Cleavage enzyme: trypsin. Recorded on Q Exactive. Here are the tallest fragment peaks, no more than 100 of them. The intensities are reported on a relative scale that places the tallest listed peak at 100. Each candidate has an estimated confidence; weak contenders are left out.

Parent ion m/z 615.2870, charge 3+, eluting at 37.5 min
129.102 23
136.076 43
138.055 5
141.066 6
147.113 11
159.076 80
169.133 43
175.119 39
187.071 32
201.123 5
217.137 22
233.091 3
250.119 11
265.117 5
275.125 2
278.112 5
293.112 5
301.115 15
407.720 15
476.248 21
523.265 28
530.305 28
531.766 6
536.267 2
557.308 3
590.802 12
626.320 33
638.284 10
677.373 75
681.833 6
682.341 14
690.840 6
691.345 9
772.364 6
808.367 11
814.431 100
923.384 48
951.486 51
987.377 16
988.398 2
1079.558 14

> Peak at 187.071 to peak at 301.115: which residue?
Delta = 114.044; match: asparagine (N) (residue mass 114.043).

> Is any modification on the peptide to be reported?
None to report.

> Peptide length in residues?
Its length is 15 residues.

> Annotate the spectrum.
ion	m/z
y1+	175.119
y4+	530.305
y5+	677.373
y6+	814.431
y6++	407.720
y7+	951.486
y7++	476.248
y8+	1079.558
y9++	590.802
y10++	626.320
y11++	690.840
b2+	187.071
b3+	301.115
y8-NH3++	531.766
y11-H2O++	681.833
a2+	159.076
int. NY-CO	250.119
int. YE-CO	265.117
int. HH	275.125
int. NY	278.112
int. YE	293.112
imm Y	136.076
y11++ iso1	691.345

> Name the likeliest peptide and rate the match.
DANYEATQHHFQNLR, 99%

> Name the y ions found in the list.
y1, y4, y5, y6, y7, y8, y9, y10 and y11.

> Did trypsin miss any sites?
None were missed.

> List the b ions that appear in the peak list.
b2 and b3.